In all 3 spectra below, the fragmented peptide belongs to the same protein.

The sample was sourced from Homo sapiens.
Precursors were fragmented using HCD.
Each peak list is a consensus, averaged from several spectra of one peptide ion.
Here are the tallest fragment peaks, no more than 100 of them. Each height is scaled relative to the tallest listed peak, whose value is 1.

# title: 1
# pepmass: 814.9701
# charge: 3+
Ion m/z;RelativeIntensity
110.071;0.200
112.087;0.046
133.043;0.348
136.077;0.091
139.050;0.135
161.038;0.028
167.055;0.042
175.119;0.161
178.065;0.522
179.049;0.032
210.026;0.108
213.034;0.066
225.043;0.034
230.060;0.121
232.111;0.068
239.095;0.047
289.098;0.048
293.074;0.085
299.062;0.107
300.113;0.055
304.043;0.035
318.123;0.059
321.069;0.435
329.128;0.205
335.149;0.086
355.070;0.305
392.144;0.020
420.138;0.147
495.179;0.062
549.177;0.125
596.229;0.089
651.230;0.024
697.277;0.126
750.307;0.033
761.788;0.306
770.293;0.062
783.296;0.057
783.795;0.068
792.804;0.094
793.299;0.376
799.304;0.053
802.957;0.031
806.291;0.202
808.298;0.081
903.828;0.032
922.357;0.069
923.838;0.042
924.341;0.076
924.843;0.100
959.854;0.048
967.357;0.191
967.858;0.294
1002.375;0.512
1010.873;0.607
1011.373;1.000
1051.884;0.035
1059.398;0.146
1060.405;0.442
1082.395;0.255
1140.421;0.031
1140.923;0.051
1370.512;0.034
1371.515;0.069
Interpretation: YC[Carbamidomethyl]VSSC[Carbamidomethyl]C[Carbamidomethyl]RPQC[Carbamidomethyl]C[Carbamidomethyl]QTTC[Carbamidomethyl]C[Carbamidomethyl]R
How sure: 99%
Explained peaks:
112.087: imm R-NH3
133.043: imm C(cam)
136.077: imm Y
175.119: y1+
318.123: y2-NH3+
335.149: y2+
495.179: y3+
596.229: y4+
697.277: y5+
923.838: y13++
924.341: b14++
924.843: b14++ isotope
967.357: y14++
967.858: y14++ isotope
1010.873: y15++
1011.373: y15++ isotope
1051.884: y16-NH3++
1060.405: y16++
1140.421: y17++
1140.923: y17++ isotope
1370.512: y10+

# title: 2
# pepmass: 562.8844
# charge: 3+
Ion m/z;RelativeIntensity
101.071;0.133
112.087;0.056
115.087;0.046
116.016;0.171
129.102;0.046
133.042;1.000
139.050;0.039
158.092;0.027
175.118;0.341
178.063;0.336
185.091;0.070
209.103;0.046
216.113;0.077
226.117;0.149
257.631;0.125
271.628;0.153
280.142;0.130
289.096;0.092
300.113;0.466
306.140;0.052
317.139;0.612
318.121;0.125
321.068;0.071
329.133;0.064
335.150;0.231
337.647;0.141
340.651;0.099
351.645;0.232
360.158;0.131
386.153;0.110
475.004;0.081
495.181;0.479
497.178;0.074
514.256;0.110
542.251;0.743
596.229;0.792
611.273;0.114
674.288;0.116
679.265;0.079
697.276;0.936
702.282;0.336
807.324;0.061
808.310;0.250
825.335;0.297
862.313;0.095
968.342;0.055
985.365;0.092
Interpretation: C[Carbamidomethyl]RPQC[Carbamidomethyl]C[Carbamidomethyl]QTTC[Carbamidomethyl]C[Carbamidomethyl]R
How sure: 99%
Explained peaks:
101.071: imm Q
112.087: imm R-NH3
133.042: a1+
158.092: y1-NH3+
175.118: y1+
226.117: int. PQ
271.628: b4++
289.096: int. QC[Carbamidomethyl]
300.113: b2-NH3+
317.139: b2+
318.121: y2-NH3+
321.068: int. C[Carbamidomethyl]C[Carbamidomethyl]
335.150: y2+
351.645: b5++
386.153: int. PQC[Carbamidomethyl]
495.181: y3+
514.256: a4+
542.251: b4+
596.229: y4+
674.288: a5+
679.265: y5-H2O+
697.276: y5+
702.282: b5+
807.324: y6-H2O+
808.310: y6-NH3+
825.335: y6+
862.313: b6+
968.342: y7-NH3+
985.365: y7+

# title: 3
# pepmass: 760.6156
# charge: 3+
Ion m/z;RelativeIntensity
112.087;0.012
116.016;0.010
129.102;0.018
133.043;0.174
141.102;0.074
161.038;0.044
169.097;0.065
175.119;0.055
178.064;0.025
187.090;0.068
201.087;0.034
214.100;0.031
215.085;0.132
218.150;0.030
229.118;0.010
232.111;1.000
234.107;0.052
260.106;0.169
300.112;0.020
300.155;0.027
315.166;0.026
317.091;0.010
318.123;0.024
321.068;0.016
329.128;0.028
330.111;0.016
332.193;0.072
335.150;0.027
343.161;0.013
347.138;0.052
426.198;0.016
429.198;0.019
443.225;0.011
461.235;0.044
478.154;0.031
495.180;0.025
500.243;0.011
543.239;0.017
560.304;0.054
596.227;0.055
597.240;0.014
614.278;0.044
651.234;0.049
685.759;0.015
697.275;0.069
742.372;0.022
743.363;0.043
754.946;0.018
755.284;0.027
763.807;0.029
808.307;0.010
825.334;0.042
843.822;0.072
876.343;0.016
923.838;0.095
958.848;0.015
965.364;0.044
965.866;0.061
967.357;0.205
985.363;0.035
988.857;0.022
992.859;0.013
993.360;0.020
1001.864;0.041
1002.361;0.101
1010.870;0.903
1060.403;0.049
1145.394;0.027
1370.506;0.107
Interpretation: C[Carbamidomethyl]VSSC[Carbamidomethyl]C[Carbamidomethyl]RPQC[Carbamidomethyl]C[Carbamidomethyl]QTTC[Carbamidomethyl]C[Carbamidomethyl]R
How sure: 99%
Explained peaks:
112.087: imm R-NH3
133.043: a1+
175.119: y1+
232.111: a2+
260.106: b2+
318.123: y2-NH3+
321.068: int. C[Carbamidomethyl]C[Carbamidomethyl]
329.128: b3-H2O+
335.150: y2+
347.138: b3+
478.154: y3-NH3+
495.180: y3+
596.227: y4+
597.240: y4+ isotope
685.759: y10++
697.275: y5+
754.946: parent-NH3+++
755.284: parent-NH3+++ isotope
763.807: y11++
808.307: y6-NH3+
825.334: y6+
843.822: y12++
923.838: y13++
958.848: y14-NH3++
967.357: y14++
985.363: y7+
1001.864: y15-H2O++
1002.361: y15-NH3++
1010.870: y15++
1060.403: y16++
1145.394: y8+
1370.506: y10+

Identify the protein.
Keratin-associated protein 4-4 (KRTAP4-4, Q9BYR3).

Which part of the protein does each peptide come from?
CVSSCCRPQCCQTTCCR (41-57), CRPQCCQTTCCR (46-57), YCVSSCCRPQCCQTTCCR (125-142).

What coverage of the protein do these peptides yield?
35 of 166 residues, which is 21%.